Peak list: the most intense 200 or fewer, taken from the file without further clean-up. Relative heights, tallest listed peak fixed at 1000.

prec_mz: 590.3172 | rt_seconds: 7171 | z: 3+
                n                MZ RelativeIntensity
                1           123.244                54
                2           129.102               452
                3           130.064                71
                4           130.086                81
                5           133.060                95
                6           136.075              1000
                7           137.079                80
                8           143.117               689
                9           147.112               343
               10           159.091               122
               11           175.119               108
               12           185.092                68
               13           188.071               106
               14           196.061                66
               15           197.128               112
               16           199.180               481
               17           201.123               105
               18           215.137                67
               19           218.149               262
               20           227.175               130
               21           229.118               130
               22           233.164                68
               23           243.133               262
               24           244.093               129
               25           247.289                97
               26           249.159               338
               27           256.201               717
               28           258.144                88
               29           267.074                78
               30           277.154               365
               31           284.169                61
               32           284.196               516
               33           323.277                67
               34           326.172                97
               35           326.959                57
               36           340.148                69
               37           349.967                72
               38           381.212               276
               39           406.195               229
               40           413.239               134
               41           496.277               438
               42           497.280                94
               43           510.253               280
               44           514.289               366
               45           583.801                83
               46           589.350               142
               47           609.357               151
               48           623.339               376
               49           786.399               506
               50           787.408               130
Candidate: [Carbamidomethyl]-LLETIDQLYLEYAK
Certainty: 0.75
Precursor neutral mass: 1767.930 Da
Labelled peaks:
immonium Y	136.075
a2	256.201
a1	143.117
b2	284.196
y6	786.399
y1-H2O	129.102
b4-H2O	496.277
y5	623.339
b4	514.289
int(LY)	277.154
y1	147.112
int(LY-CO)	249.159
y4	510.253
y3	381.212
y2	218.149
int(LE)	243.133
int(YLE)	406.195
b5-H2O	609.357
b3	413.239
y6 iso1	787.408
int(ID)	229.118
int(DQ)	244.093
int(TI-H2O)	197.128
y2-NH3	201.123
b4-H2O iso1	497.280
y1-NH3	130.086
immonium Y iso1	137.079
int(TI)	215.137

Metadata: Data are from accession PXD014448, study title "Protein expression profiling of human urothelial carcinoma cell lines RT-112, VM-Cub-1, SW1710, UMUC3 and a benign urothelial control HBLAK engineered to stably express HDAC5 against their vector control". Sample: Homo sapiens. Experimental condition: strain: UM-UC-3; material: cultured cells; genotype: empty vector control; health: urothelial carcinoma; medium: DMEM GlutaMAX with 10% fetal calf serum. The protein sample was treated with trypsin for digestion. Note that the data were acquired on Q Exactive with HCD fragmentation.